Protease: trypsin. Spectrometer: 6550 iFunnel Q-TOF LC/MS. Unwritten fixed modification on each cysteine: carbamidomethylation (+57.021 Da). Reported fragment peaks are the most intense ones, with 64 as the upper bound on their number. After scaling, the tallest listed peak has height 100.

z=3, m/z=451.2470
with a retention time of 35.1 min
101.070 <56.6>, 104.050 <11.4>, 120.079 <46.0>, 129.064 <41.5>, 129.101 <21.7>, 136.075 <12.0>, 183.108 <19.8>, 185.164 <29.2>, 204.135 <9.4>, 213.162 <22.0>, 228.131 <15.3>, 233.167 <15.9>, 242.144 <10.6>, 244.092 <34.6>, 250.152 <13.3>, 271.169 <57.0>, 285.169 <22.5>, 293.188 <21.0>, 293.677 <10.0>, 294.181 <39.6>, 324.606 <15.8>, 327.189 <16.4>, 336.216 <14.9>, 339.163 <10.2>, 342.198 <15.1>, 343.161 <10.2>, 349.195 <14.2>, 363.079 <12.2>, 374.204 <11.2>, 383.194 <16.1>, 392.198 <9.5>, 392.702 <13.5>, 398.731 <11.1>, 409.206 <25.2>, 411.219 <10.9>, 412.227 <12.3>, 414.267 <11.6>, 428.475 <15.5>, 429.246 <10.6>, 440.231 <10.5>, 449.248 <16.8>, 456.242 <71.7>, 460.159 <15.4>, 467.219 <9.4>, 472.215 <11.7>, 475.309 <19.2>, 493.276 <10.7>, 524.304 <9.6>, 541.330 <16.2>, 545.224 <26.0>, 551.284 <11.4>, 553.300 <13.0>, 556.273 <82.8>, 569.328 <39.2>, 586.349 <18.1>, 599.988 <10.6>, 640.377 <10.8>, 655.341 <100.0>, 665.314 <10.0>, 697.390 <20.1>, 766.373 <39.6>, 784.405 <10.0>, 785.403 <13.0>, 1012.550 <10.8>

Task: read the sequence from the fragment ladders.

Precursor m/z 451.2470, charge 3+, neutral mass 1350.719 Da.

Start at 19.018 (water plus a proton) and follow the y series from the C-terminus:
y2 294.181: +275.163 = a gap that could be F + K
y3 409.206: +115.025 = D
y4 556.273: +147.067 = F
y5 655.341: +99.068 = V
Interval from the last y ion to the full peptide (MH+): 696.39 = an unassigned stretch

b series (read from the N-terminus; start 1.007, a proton):
b2 213.162: +212.155 = a gap that could be L/I + V
b3 342.198: +129.036 = E
b4 456.242: +114.044 = N
b5 569.328: +113.086 = L/I
b6 697.390: +128.062 = Q

That gives [212.155 Da]ENLQVFD[275.163 Da]; these steps do not settle the rest. L stands for leucine or isoleucine, which have the same mass.

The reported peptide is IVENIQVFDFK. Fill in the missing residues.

212.155 Da is IV, whose residues add up to 212.152.
275.163 Da is FK, whose residues add up to 275.163.
The whole peptide comes to 1350.718 Da, against 1350.719 measured.

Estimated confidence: almost certain, 99%
Fragment matches:
- imm Q, 101.070
- imm F, 120.079
- y1-H2O, 129.101
- a2, 185.164
- b2, 213.162
- NI internal, 228.131
- EN internal, 244.092
- y2, 294.181
- b3, 342.198
- VEN internal, 343.161
- y6-H2O++, 383.194
- y6++, 392.198
- y3, 409.206
- y7-NH3++, 440.231
- b4, 456.242
- a5, 541.330
- y4, 556.273
- b5, 569.328
- y5, 655.341
- b6, 697.390
- y6-NH3, 766.373